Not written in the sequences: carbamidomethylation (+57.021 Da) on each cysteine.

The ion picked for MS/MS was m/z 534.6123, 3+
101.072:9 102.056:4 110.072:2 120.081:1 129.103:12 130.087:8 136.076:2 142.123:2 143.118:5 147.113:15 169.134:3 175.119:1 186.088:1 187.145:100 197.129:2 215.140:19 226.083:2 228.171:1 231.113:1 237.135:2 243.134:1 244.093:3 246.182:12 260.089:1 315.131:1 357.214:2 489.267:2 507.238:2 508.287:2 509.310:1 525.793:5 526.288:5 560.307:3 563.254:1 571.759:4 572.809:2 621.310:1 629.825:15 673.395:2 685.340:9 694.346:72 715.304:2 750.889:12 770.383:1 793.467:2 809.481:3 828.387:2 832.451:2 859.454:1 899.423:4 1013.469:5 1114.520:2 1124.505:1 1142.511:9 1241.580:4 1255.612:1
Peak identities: [(147.113, "y(1) +K"), (246.182, "y(2) +V"), (489.267, "y(4) +NE"), (560.307, "y(5) +A"), (673.395, "y(6) +L"), (859.454, "y(8) +GE"), (508.287, "y(9)^2 +R"), (572.809, "y(10)^2 +E"), (629.825, "y(11)^2 +N"), (694.346, "y(12)^2 +E"), (750.889, "y(13)^2 +L"), (215.140, "b(2) +TL"), (129.103, "y(1)-H2O"), (130.087, "y(1)-NH3"), (228.171, "y(2)-H2O"), (357.214, "y(3)-H2O"), (621.310, "y(11)-NH3^2"), (685.340, "y(12)-H2O^2"), (197.129, "b(2)-H2O"), (187.145, "a(2)"), (186.088, "int. AN"), (226.083, "int. EN-H2O"), (243.134, "int. LE"), (244.093, "int. EN"), (315.131, "int. ANE"), (102.056, "imm(E)")]
Candidate: TLENERGELANEVK (confidence 0.99)
Formula: C66H112N20O26; Calculated mass: 1600.8057 Da; Bonds covered: 11 of 13; Precursor neutral mass: 1600.815 Da; Order not fixed by the main ion series: G7-E8, N11-E12

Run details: The biological material was derived from Homo sapiens. Sample details: strain: HUVEC; material: endothelial cell lysate immunoprecipitate; treatment: untreated; time: 0 min; extract: control IP (mouse IgG); method: nanoLC-MS/MS Q Exactive, label-free DDA. The technique used to fragment the peptides was HCD.